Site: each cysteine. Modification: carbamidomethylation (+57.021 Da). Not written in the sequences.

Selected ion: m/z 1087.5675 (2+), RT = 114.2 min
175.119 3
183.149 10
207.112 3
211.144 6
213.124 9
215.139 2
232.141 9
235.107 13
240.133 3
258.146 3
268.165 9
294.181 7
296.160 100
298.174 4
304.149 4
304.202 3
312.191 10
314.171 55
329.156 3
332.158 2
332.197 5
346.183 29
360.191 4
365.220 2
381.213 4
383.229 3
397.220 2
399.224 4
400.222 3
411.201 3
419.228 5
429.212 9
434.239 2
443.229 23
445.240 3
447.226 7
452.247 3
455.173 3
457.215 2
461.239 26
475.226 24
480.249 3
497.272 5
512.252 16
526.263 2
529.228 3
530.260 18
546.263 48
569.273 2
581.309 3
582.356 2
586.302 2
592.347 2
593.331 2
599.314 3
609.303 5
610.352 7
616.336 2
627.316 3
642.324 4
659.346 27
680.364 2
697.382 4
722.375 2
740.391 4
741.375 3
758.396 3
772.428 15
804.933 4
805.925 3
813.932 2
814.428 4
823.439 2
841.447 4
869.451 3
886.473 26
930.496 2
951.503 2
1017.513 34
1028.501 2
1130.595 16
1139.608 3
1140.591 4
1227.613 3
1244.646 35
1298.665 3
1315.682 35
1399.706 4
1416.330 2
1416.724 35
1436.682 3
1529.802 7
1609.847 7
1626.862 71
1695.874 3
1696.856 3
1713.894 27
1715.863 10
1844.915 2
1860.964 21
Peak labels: 175.119: y(1), 183.149: PL-CO internal, 207.112: FS-CO internal, 211.144: PL internal, 215.139: LT internal, 232.141: y(2), 235.107: FS internal, 294.181: PLT-H2O internal, 296.160: b(2)-H2O, 298.174: SPL internal, 304.202: K(prop)F-CO internal, 312.191: PLT internal, 314.171: b(2), 329.156: y(3)-NH3, 332.158: FSP internal, 332.197: K(prop)F internal, 346.183: y(3), 383.229: PLTA internal, 399.224: SPLT internal, 400.222: LTAN internal, 419.228: K(prop)FS internal, 443.229: b(3)-H2O, 457.215: y(4)-H2O, 461.239: b(3), 475.226: y(4), 497.272: PLTAN internal, 530.260: b(4)-H2O, 546.263: y(5), 610.352: PLTANL internal, 627.316: b(5)-H2O, 642.324: y(6)-NH3, 659.346: y(6), 740.391: b(6)-H2O, 741.375: b(6)-NH3, 772.428: y(7), 804.933: y(15)-H2O 2+, 813.932: y(15) 2+, 814.428: y(15) 2+ isotope, 841.447: b(7)-H2O, 869.451: y(8)-NH3, 886.473: y(8), 930.496: b(8), 1017.513: y(9), 1130.595: y(10), 1139.608: b(10)-H2O, 1140.591: b(10)-NH3, 1227.613: y(11)-NH3, 1244.646: y(11), 1315.682: y(12), 1399.706: y(13)-NH3, 1416.724: y(13), 1529.802: y(14), 1609.847: y(15)-NH3, 1626.862: y(15), 1695.874: y(16)-H2O, 1696.856: y(16)-NH3, 1713.894: y(16), 1860.964: y(17)
Candidate peptides:
1) EK(prop)FSPLTANLMNLLAENGR	strong, 90%
Modified residues: propionylation on K2; Molecular formula: C95H156N26O30S; Monoisotopic mass: 2173.1201 Da; Explained intensity: 84%; Backbone bonds with an ion: 17 of 18; Species: Mus musculus; Neutral mass: 2173.120 Da; Residues whose order the peaks leave open: E1-K2

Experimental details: This one is from Mus musculus. Conditions of this sample: strain: 3T3-L1; material: differentiating adipocyte cells; extract: acetyl-lysine peptide immunoaffinity enrichment. For digestion, trypsin was used. The experiment used Q Exactive HF as its mass spectrometer.